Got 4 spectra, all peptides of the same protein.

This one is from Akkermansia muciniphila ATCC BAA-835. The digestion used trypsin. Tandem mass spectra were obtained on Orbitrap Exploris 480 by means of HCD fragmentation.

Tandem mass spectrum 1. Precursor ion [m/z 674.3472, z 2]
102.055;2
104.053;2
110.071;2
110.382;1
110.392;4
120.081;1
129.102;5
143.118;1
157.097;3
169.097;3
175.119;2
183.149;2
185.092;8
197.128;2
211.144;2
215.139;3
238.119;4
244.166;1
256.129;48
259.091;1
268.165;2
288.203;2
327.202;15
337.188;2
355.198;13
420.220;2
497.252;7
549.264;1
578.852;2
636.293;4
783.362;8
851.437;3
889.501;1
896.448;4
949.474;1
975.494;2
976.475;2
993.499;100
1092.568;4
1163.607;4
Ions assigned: y1 +R = 175.119, y4 +STG = 420.220, y5 +E = 549.264, y6 +S = 636.293, y7 +F = 783.362, y8 +L = 896.448, y9 +P = 993.499, y9^2 = 497.252, y10 +V = 1092.568, y11 +A = 1163.607, b2 +SP = 185.092, b3 +A = 256.129, b4 +V = 355.198, y9-18 = 975.494, y9-17 = 976.475, b3-18 = 238.119, b4-18 = 337.188, a2 = 157.097, a4 = 327.202, internal-PA = 169.097, internal-PL-28 = 183.149, internal-VP = 197.128, internal-PL = 211.144, internal-PAV = 268.165, imm(E) = 102.055, imm(F) = 120.081
Top candidate: SPAVPLFSESTGR
Match probability: 0.99
Not ruled out: none

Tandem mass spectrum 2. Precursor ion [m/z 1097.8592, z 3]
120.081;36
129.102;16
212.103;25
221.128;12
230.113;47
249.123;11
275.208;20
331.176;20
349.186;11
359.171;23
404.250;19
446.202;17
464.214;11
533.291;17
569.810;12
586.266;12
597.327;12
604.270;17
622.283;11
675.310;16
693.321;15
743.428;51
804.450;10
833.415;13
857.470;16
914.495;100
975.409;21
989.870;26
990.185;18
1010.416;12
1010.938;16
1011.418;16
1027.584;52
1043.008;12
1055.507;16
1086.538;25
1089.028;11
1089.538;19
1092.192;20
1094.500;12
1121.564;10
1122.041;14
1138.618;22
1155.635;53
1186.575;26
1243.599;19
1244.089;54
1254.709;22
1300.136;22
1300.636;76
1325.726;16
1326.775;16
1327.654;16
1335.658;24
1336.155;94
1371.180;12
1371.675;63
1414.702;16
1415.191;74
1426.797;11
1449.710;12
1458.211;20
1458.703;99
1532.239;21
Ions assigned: y2 +KK = 275.208, y3 +E = 404.250, y4 +E = 533.291, y6 +PI = 743.428, y7 +N = 857.470, y8 +G = 914.495, y9 +I = 1027.584, y10 +Q = 1155.635, y11 +V = 1254.709, y12 +A = 1325.726, y13 +T = 1426.797, y20^2 = 1121.564, y22^2 +DE = 1243.599, y23^2 +L = 1300.136, y24^2 +A = 1335.658, y25^2 +A = 1371.180, y26^2 +S = 1414.702, y27^2 +S = 1458.211, b3 +GAT = 230.113, b5 +FS = 464.214, b7 +SA = 622.283, b8 +A = 693.321, y1-18 = 129.102, y10-17 = 1138.618, y10-17^2 = 569.810, y27-17^2 = 1449.710, b3-18 = 212.103, b4-18 = 359.171, b5-18 = 446.202, b7-18 = 604.270, b8-18 = 675.310, b20-18^2 = 1010.416, p-17^3 = 1092.192, internal-TF-28 = 221.128, internal-TF = 249.123, internal-PIEEK = 597.327, imm(F) = 120.081
Top candidate: GATFSSAALDEASHEEDFTAVQIGNPIEEKK
Match probability: 0.99
Not ruled out: none

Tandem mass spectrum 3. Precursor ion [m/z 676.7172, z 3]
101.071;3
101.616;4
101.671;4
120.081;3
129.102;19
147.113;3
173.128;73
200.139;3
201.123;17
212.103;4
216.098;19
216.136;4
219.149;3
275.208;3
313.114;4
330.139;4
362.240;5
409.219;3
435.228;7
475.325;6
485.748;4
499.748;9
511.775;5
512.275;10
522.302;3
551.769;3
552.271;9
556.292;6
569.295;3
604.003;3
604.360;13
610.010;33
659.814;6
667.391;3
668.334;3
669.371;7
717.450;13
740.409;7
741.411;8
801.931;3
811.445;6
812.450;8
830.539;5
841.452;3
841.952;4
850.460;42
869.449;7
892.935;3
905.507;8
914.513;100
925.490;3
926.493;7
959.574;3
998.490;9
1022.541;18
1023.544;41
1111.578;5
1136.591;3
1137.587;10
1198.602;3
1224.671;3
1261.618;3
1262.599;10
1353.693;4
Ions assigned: y1 +K = 147.113, y2 +K = 275.208, y3 +S = 362.240, y4 +L = 475.325, y5 +E = 604.360, y6 +L = 717.450, y7 +L = 830.539, y8 +E = 959.574, y16^2 = 914.513, y16^3 = 610.010, b2 +TV = 201.123, b6 = 667.391, b11 = 1198.602, y1-18 = 129.102, y16-18^2 = 905.507, a2 = 173.128
Top candidate: TVPVRNLSSDELLELSKK
Match probability: 0.99
Not ruled out: none

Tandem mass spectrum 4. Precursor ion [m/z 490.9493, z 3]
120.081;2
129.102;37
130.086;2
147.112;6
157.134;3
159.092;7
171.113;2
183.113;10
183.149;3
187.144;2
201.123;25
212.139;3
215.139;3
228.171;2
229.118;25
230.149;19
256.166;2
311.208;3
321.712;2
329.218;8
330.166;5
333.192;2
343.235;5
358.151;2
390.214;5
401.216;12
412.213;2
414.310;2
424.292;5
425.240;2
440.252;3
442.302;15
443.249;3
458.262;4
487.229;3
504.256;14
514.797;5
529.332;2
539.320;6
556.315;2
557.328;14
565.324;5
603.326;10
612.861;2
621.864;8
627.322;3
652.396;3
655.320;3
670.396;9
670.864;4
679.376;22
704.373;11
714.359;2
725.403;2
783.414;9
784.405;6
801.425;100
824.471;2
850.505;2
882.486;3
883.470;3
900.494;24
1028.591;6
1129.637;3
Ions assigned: y1 +K = 147.112, y2 +W = 333.192, y3 +G = 390.214, y4 +N = 504.256, y5 +V = 603.326, y6 +T = 704.373, y7 +P = 801.425, y7^2 = 401.216, y8 +V = 900.494, y9 +K = 1028.591, y9^2 = 514.797, y10 +T = 1129.637, y10^2 = 565.324, y11^2 +L = 621.864, y12^2 +D = 679.376, b2 +LD = 229.118, b4 +LT = 443.249, y1-18 = 129.102, y1-17 = 130.086, y4-17 = 487.229, y7-18 = 783.414, y7-17 = 784.405, y8-18 = 882.486, y8-17 = 883.470, y10-18^2 = 556.315, y11-18^2 = 612.861, y12-17^2 = 670.864, b4-18 = 425.240, b6-18 = 652.396, b8-18 = 850.505, a2 = 201.123, internal-LT-28 = 187.144, internal-TK-18 = 212.139, internal-LT = 215.139, internal-KV = 228.171, internal-TK = 230.149, internal-TKV-18 = 311.208, internal-TKV = 329.218, internal-DLT = 330.166, internal-LTK = 343.235, internal-NGW = 358.151, internal-LTKV = 442.302, internal-DLTK = 458.262, internal-PTVNGW = 655.320, imm(W) = 159.092
Top candidate: LDLTKVPTVNGWK
Match probability: 0.99
Not ruled out: none

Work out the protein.
Phosphoribosylformylglycinamidine synthase subunit PurL (purL, B2UP02).

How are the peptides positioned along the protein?
TVPVRNLSSDELLELSKK (8-25), GATFSSAALDEASHEEDFTAVQIGNPIEEKK (270-300), LDLTKVPTVNGWK (711-723), SPAVPLFSESTGR (724-736).

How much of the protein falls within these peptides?
9% of the protein: 75 of 800 residues.